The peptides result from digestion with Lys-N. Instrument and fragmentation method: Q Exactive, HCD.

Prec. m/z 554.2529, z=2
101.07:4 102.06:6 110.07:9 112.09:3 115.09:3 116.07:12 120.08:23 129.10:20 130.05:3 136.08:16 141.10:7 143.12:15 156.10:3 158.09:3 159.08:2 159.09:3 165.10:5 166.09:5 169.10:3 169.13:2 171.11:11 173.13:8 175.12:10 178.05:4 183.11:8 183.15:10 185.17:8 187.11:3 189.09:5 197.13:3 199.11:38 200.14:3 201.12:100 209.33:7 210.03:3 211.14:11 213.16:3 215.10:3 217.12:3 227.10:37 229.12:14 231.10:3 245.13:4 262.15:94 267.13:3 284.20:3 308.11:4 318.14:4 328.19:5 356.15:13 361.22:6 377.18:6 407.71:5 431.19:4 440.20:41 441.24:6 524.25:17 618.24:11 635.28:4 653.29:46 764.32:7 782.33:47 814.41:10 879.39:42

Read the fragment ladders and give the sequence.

For precursor m/z 554.2529 and charge 2+: neutral mass 1106.491 Da.

With water plus a proton (19.018) as the starting point, the y ladder from the C-terminus reads:
y1 175.12: +156.10 = R
y2 262.15: +87.03 = S
y3 377.18: +115.03 = D
y4 524.25: +147.07 = F
y5 653.29: +129.04 = E
y6 782.33: +129.04 = E
y7 879.39: +97.06 = P
From the last y ion to the whole peptide (MH+): 228.11 = possibly D + L/I, or E + V, or M + P (order not shown)

These steps get as far as [228.11]PEEFDSR, leaving the gaps open.

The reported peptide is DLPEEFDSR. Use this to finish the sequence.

228.11 = DL (calculated 228.111)
Its calculated mass is 1106.488 Da, and the precursor gives 1106.491.

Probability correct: 99%
Ion assignments: immonium E 102.06 | immonium R-NH3 112.09 | immonium F 120.08 | y1-NH3 158.09 | y1 175.12 | int(LP-CO) 183.15 | int(PE-CO) 199.11 | a2 201.12 | int(LP) 211.14 | int(PE) 227.10 | b2 229.12 | y2-NH3 245.13 | y2 262.15 | y5-H2O^2 318.14 | int(PEE) 356.15 | y3 377.18 | y7-H2O^2 431.19 | y7^2 440.20 | y4 524.25 | int(PEEFD) 618.24 | y5-H2O 635.28 | y5 653.29 | y6-H2O 764.32 | y6 782.33 | y7 879.39